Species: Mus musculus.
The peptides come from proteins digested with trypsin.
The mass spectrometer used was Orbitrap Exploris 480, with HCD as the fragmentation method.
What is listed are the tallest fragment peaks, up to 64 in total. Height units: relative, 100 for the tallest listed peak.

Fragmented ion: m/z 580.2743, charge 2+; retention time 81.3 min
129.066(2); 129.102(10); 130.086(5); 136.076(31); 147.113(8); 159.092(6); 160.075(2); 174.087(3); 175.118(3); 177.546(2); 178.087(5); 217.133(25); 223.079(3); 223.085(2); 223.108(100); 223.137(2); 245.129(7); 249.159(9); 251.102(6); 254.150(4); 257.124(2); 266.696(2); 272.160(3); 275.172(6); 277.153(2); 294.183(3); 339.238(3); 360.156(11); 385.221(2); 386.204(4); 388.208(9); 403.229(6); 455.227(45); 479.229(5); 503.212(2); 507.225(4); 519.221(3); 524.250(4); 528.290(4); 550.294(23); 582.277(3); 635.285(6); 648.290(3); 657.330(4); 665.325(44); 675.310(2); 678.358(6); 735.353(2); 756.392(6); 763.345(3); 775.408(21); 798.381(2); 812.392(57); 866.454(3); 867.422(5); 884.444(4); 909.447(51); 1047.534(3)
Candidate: SYPFDFQGAK [0.99]
PTMs: none
Monoisotopic mass: 1158.5346 Da
Error: -0.5 ppm
Explained intensity: 76%
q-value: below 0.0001
From protein: Ectonucleoside triphosphate diphosphohydrolase 1 (Entpd1, P55772)
Species: Mus musculus
Stretches of unproven order: S1-Y2, G8-A9
Peak assignments:
129.066(2) "internal-GA"; 129.102(10) "y1-H2O"; 130.086(5) "y1-NH3"; 136.076(31) "imm(Y)"; 147.113(8) "y1"; 159.092(6) "unknown"; 160.075(2) "unknown"; 174.087(3) "unknown"; 175.118(3) "unknown"; 177.546(2) "unknown"; 178.087(5) "unknown"; 217.133(25) "internal-PF-CO"; 223.079(3) "unknown"; 223.085(2) "unknown"; 223.108(100) "a2"; 223.137(2) "unknown"; 245.129(7) "internal-PF"; 249.159(9) "unknown"; 251.102(6) "b2"; 254.150(4) "unknown"; 257.124(2) "internal-QGA"; 266.696(2) "unknown"; 272.160(3) "unknown"; 275.172(6) "y3"; 277.153(2) "unknown"; 294.183(3) "unknown"; 339.238(3) "unknown"; 360.156(11) "internal-PFD"; 385.221(2) "y4-H2O"; 386.204(4) "y4-NH3"; 388.208(9) "unknown"; 403.229(6) "y4"; 455.227(45) "y8^2"; 479.229(5) "unknown"; 503.212(2) "unknown"; 507.225(4) "internal-PFDF"; 519.221(3) "unknown"; 524.250(4) "unknown"; 528.290(4) "unknown"; 550.294(23) "y5"; 582.277(3) "unknown"; 635.285(6) "internal-PFDFQ"; 648.290(3) "unknown"; 657.330(4) "unknown"; 665.325(44) "y6"; 675.310(2) "unknown"; 678.358(6) "unknown"; 735.353(2) "unknown"; 756.392(6) "unknown"; 763.345(3) "unknown"; 775.408(21) "unknown"; 798.381(2) "unknown"; 812.392(57) "y7"; 866.454(3) "unknown"; 867.422(5) "unknown"; 884.444(4) "unknown"; 909.447(51) "y8"; 1047.534(3) "unknown"